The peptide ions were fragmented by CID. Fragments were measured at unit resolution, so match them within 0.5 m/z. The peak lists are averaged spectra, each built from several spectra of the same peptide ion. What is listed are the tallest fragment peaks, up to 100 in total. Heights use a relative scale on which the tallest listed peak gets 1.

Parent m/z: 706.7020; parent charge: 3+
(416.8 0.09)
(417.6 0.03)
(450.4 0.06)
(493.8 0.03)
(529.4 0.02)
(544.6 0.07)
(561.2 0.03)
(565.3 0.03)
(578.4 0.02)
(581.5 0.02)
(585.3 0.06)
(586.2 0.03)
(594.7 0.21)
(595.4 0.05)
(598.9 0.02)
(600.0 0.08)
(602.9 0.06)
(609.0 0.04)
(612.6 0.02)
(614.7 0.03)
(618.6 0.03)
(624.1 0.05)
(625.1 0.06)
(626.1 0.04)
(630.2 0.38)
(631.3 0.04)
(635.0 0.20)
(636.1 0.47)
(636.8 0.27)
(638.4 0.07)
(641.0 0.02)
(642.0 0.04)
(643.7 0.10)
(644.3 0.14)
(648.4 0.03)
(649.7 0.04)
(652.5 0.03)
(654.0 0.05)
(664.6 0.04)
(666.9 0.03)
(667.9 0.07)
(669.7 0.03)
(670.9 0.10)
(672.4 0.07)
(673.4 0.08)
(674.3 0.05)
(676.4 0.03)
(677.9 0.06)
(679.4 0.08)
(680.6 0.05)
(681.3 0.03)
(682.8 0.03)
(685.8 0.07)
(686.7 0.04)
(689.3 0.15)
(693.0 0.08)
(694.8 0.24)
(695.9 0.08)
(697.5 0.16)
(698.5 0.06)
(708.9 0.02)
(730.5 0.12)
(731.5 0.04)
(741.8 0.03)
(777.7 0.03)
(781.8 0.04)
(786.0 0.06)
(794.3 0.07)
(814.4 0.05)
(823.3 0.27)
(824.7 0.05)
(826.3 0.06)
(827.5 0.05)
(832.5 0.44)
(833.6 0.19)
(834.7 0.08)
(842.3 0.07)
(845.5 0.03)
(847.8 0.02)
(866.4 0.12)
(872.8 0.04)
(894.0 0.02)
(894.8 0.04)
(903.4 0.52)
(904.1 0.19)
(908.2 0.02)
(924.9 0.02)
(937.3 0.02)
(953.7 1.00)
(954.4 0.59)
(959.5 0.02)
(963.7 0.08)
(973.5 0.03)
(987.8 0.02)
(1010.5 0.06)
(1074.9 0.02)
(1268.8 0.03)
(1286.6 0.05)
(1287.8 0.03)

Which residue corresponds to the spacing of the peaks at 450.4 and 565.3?
Between the peaks lies a gap of 114.9, matching aspartate (D), for which the residue mass is 115.0.

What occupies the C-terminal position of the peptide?
Arginine, i.e. R.

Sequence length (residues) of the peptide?
A total of 18 residues.

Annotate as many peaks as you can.
450.4 -> y3 +FKR, 565.3 -> y4 +D, 832.5 -> y7 +PGL, 416.8 -> y7^2+, 730.5 -> y12^2+, 823.3 -> y14^2+ +GQ, 903.4 -> y15^2+ +C[+57.0215], 953.7 -> y16^2+ +T, 636.1 -> y16^3+, 845.5 -> b7, 594.7 -> b10^2+ +GER, 1286.6 -> b11 +V, 644.3 -> b11^2+, 600.0 -> y10-18^2+, 630.2 -> y16-18^3+, 635.0 -> b11-18^2+, 833.6 -> y7 iso1

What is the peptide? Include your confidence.
VLTC[+57.0215]GQWGERVPGLDFKR
Conf.: 99%
Alternative assignments: none close

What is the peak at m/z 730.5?
mz=730.5; ion=y12^2+; description=the last 12 residues (WGERVPGLDFKR), charge 2+

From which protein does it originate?
Bifunctional purine biosynthesis protein PurH (purH, P15639), residues 364 to 381.